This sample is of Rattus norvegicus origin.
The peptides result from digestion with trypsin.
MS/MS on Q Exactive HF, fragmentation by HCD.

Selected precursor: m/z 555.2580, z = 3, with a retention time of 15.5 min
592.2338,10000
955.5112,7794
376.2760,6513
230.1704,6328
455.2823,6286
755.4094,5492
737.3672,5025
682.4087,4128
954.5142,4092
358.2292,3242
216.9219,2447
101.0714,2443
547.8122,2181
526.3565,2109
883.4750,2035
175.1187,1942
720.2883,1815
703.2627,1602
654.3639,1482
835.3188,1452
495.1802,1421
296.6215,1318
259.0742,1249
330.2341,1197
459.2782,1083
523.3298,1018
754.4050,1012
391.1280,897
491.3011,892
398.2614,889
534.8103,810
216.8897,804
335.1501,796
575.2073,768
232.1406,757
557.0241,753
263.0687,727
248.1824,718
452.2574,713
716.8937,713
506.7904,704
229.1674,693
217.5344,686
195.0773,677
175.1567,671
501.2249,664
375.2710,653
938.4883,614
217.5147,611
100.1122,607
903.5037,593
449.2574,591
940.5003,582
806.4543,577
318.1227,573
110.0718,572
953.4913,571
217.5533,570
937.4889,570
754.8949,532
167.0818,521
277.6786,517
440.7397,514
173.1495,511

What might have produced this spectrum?
* [TMT6plex]-PAGVQM[Oxidation]DQPC[Carbamidomethyl]C[Carbamidomethyl]R	high, 99%

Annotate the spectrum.
592.23 -> y4, 230.17 -> intact tag, 455.28 -> b3, 682.41 -> b5, 101.07 -> imm Q, 175.12 -> y1, 720.29 -> y5, 703.26 -> y5-17, 835.32 -> y6, 495.18 -> y3, 296.62 -> y4^2+, 391.13 -> int QM[Oxidation]D, 398.26 -> b2, 335.15 -> y2, 575.21 -> y4-17, 318.12 -> y2-17

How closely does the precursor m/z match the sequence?
Calculation gives m/z 555.2566, hence an error of +2.6 ppm.

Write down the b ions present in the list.
b2, b3 and b5.

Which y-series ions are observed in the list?
y1, y2, y3, y4, y5 and y6.